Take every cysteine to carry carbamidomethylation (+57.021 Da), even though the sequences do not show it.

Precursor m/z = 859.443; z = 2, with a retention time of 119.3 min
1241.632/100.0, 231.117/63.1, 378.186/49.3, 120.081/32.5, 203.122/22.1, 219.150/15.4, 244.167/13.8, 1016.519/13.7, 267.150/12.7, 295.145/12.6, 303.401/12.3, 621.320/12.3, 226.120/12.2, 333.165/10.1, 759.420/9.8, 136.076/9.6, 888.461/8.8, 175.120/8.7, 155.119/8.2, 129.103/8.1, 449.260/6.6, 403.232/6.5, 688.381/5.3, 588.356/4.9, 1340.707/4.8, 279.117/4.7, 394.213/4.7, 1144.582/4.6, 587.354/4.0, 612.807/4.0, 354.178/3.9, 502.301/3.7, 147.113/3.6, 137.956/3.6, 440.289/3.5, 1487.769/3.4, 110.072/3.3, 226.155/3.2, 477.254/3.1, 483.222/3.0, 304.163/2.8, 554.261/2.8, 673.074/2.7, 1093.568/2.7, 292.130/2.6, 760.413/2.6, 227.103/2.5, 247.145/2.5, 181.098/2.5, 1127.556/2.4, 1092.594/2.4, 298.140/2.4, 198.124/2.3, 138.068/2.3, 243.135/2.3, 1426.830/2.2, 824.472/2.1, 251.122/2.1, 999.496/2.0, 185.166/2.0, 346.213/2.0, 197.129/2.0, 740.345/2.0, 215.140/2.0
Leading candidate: VMFVPQQEAWVVER (prob. 99%)
Monoisotopic mass: 1716.8658 Da
Intensity explained: 73%
Taxon: Drosophila melanogaster
Precursor neutral mass: 1716.871 Da
Specificity: one end was not made by the enzyme
Explained peaks: 1241.632 -> y(10)+, 231.117 -> b(2)+, 378.186 -> b(3)+, 120.081 -> imm(F), 203.122 -> a(2)+, 219.150 -> int(FV-CO), 1016.519 -> y(8)+, 621.320 -> y(10)++, 226.120 -> int(PQ), 759.420 -> y(6)+, 888.461 -> y(7)+, 175.120 -> y(1)+, 449.260 -> a(4)+, 403.232 -> y(3)+, 688.381 -> y(5)+, 1340.707 -> y(11)+, 279.117 -> int(MF), 1144.582 -> y(9)+, 612.807 -> y(10)-NH3++, 354.178 -> int(PQQ), 502.301 -> y(4)+, 1487.769 -> y(12)+, 477.254 -> b(4)+, 483.222 -> int(PQQE), 304.163 -> y(2)+, 554.261 -> int(PQQEA), 247.145 -> int(FV), 1127.556 -> y(9)-NH3+, 198.124 -> int(PQ-CO), 251.122 -> int(MF-CO), 999.496 -> y(8)-NH3+, 197.129 -> int(VP)

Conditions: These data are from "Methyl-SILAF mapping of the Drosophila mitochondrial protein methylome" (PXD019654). Sampled organism(s): Drosophila melanogaster. The proteins underwent trypsin digestion. Fragmentation = HCD.